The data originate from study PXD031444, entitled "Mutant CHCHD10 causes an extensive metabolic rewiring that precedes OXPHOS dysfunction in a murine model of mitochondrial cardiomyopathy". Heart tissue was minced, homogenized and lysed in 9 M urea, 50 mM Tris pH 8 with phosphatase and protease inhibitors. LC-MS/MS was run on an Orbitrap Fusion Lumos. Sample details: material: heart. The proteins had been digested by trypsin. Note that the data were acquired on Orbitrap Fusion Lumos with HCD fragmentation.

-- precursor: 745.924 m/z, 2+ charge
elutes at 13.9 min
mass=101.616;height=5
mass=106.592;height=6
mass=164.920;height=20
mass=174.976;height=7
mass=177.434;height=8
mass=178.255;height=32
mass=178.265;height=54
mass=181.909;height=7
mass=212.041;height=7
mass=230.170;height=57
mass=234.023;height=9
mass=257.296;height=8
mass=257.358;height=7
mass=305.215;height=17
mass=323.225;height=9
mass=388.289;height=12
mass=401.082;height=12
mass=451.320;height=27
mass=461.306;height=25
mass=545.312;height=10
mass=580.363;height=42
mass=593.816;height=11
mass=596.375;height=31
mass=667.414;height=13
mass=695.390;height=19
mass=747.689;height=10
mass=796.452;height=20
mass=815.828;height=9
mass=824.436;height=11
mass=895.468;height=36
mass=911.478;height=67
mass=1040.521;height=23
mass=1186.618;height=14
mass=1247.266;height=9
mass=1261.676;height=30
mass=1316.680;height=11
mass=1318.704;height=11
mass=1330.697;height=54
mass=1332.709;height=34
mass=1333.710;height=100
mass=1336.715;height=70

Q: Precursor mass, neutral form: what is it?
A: Taking the proton mass 1.00728 off the m/z and then multiplying by 2 gives 1489.833 Da.

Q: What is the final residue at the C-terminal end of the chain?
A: Residue: lysine (K).

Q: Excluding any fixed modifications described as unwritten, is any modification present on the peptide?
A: Yes. To report: a TMTpro tag on K2 and a TMTpro tag on K7.

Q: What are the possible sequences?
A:
- YK(+304.21)AEDEK(+304.21): near certain

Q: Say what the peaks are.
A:
b5	911.478
y2	580.363
y5	895.468
b2	596.375
y1	451.320
b6	1040.521
b4	796.452
y3	695.390
whole tag	305.215
b3	667.414
y4	824.436

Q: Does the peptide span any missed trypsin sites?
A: 1, located after K2.

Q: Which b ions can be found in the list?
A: b2, b3, b4, b5 and b6.

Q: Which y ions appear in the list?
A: y1, y2, y3, y4 and y5.

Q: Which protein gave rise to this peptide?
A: Heat shock cognate 71 kDa protein (Hspa8, P63017), residues 525 to 531.